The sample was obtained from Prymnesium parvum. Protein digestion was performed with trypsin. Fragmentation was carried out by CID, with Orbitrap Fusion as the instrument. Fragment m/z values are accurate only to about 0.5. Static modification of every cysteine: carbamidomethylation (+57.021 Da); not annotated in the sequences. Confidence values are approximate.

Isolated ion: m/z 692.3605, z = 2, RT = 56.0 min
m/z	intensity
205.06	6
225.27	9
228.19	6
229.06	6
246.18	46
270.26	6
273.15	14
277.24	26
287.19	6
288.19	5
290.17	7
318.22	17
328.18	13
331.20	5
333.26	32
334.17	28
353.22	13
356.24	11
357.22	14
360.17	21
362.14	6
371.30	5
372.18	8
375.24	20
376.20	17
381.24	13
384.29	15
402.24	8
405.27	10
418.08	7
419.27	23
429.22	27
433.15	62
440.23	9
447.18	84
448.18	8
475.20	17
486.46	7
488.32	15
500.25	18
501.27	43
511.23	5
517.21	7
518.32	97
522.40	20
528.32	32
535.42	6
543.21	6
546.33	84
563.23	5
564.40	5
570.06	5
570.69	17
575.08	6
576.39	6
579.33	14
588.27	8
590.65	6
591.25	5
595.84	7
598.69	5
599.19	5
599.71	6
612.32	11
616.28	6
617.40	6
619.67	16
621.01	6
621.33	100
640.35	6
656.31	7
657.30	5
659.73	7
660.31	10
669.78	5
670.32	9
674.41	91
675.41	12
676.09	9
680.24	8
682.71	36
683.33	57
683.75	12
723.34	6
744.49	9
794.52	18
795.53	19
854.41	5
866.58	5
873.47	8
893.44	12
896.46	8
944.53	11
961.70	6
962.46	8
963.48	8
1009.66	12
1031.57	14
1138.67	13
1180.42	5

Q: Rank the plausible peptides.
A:
  AAPLSAEQQLEAR 0.99

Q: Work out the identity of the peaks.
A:
y2-H2O 228.19
y2 246.18
b4 353.22
y3-H2O 357.22
y3 375.24
b5 440.23
y4 488.32
b6 511.23
a7 or y11-H2O(2+) 612.32
y5 616.28
y11(2+) 621.33
b7 640.35
parent-H2O(2+) 683.33
y6 744.49
y7 873.47
b9 896.46
y8 944.53
b10 1009.66
y9 1031.57
b11 1138.67

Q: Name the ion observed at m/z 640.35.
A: m/z 640.35 is due to b7, that is, the first 7 residues (AAPLSAE), charge 1+.

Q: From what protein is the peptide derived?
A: UPF3 domain-containing protein (AB1Y20_007422, A0AB34IXR8), residues 142 to 154.

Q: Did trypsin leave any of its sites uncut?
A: Zero missed sites.

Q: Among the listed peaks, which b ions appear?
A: b4, b5, b6, b7, b9, b10 and b11.